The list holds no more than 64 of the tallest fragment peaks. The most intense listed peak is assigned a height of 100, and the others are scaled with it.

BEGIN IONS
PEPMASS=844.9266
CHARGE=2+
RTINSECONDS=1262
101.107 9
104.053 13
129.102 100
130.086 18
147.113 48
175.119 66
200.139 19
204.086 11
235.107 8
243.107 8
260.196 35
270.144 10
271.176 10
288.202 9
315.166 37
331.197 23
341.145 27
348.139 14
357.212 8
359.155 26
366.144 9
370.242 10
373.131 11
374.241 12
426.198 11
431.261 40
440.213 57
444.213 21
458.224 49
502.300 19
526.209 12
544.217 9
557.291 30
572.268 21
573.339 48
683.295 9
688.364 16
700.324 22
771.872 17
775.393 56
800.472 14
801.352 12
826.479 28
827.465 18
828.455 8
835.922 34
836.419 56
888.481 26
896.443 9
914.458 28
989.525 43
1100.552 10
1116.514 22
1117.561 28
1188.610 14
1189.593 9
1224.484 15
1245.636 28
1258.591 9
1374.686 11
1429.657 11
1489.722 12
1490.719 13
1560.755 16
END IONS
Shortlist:
1. KADEGAQTISDAAGNLK (confidence 0.99)
PTMs: none
Chemical formula: C69H117N21O28
Theoretical neutral mass: 1687.8377 Da
Mass error: +0.6 ppm
Bond coverage: 16 of 16
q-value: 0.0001
Measured neutral mass: 1687.839 Da
Order taken from the database: none
Peaks accounted for: {"101.107": "a1", "129.102": "y1-H2O", "130.086": "y1-NH3", "147.113": "y1", "200.139": "b2", "243.107": "internal AGN", "260.196": "y2", "315.166": "b3", "357.212": "y3-NH3", "374.241": "y3", "426.198": "b4-H2O", "431.261": "y4", "444.213": "b4", "502.300": "y5", "572.268": "b6", "573.339": "y6", "683.295": "b7-NH3", "688.364": "y7", "700.324": "b7", "771.872": "b16++", "775.393": "y8", "835.922": "precursor-H2O++", "836.419": "precursor-NH3++", "888.481": "y9", "896.443": "b9-H2O", "914.458": "b9", "989.525": "y10", "1100.552": "y11-NH3", "1116.514": "b11", "1188.610": "y12", "1245.636": "y13", "1258.591": "b13", "1374.686": "y14", "1429.657": "b15", "1489.722": "y15", "1490.719": "y15 isotope", "1560.755": "y16"}

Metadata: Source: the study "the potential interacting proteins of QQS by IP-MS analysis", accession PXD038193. The sample was prepared from Arabidopsis thaliana. The sample: material: anthers; time: flower stage 12-15; genotype: QQS overexpression (35S:QQS-Flag); extract: anti-FLAG immunoprecipitation. The sample was digested using trypsin. Instrument = LTQ; fragmentation = HCD.